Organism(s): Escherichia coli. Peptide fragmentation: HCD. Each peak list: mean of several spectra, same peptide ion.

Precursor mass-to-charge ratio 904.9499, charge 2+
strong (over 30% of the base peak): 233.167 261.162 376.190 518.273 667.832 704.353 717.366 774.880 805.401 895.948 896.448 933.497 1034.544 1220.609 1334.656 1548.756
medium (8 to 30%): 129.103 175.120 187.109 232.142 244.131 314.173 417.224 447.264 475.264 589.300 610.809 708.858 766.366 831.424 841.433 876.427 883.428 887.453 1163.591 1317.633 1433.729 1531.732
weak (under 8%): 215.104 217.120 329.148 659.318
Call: FIDVNGETKTWTGQGR, probability 0.99
Modified residues: none; Monoisotopic mass: 1807.8853 Da; Intensity explained: 91%; Bond coverage: 14 of 15
Peak identities:
376.19: b3
1334.66: y12
233.17: a2
774.88: y14 2+
805.40: y7
1220.61: y11
717.37: y13 2+
1034.54: y9
896.45: p-NH3 2+
704.35: y6
518.27: y5
895.95: p-H2O 2+
261.16: b2
1548.76: y14
933.50: y8
667.83: y12 2+
417.22: y4
175.12: y1
447.26: a4
1163.59: y10
1317.63: y12-NH3
475.26: b4
232.14: y2
831.42: y15 2+
1433.73: y13
1531.73: y14-NH3
187.11: DV-CO internal
766.37: y14-NH3 2+
610.81: y11 2+
708.86: y13-NH3 2+
589.30: b5
659.32: y12-NH3 2+
329.15: DVN internal
215.10: DV internal